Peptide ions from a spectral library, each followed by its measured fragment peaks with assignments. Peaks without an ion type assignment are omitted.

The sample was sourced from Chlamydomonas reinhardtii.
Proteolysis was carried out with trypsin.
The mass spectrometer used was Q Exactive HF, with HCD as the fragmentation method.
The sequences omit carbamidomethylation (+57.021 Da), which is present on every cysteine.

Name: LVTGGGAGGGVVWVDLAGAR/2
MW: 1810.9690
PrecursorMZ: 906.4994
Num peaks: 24
141.066 8 internal-TG-H2O
157.133 11 internal-LA-CO
158.092 23 y1-NH3
159.076 12 internal-TG
159.091 17 immonium W
172.072 8 internal-GGG
175.119 100 y1
185.128 12 internal-LA
185.164 54 a2
198.087 14 internal-TGG-H2O
201.124 20 internal-VT
213.160 29 b2
216.098 16 internal-TGG
243.109 7 internal-GGGA
273.119 10 internal-TGGG
286.153 14 y3-NH3
303.177 13 y3
401.180 9 internal-WVD
487.299 62 y5
602.321 23 y6
701.394 19 y7
887.473 24 y8
986.544 29 y9
1256.674 35 y13
Confidence: 99%

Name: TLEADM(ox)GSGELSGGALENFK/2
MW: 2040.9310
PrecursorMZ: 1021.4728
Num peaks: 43
147.113 15 y1
186.087 3 internal-GGA
187.144 100 a2
197.129 6 b2-H2O
201.123 5 internal-LS
202.082 3 internal-GSG
205.064 5 internal-M(ox)G
215.139 53 b2
216.098 3 internal-EN-CO
225.123 2 internal-LE-H2O
234.123 10 internal-NF-CO
242.149 2 internal-GAL
243.133 11 internal-LE
244.093 8 internal-EN
262.120 3 internal-NF
263.069 9 internal-DM(ox)
273.119 7 internal-SGGA
294.180 20 y2
298.104 9 internal-EAD-H2O
299.170 3 internal-GGAL
314.173 3 internal-LEA
316.114 7 internal-EAD
320.093 2 internal-DM(ox)G
326.170 4 b3-H2O
334.106 5 internal-ADM(ox)
344.180 14 b3
357.177 5 internal-LEN
391.199 6 y3-NH3
408.224 21 y3
512.236 4 b5-H2O
519.255 7 y4-H2O
520.246 3 y4-NH3
530.248 4 b5
537.267 14 y4
650.351 11 y5
721.396 6 y6
778.413 6 y7
835.435 15 y8
922.455 19 y9
1035.547 8 y10
1164.590 4 y11
1221.610 6 y12
1365.668 4 y14
Confidence: 99%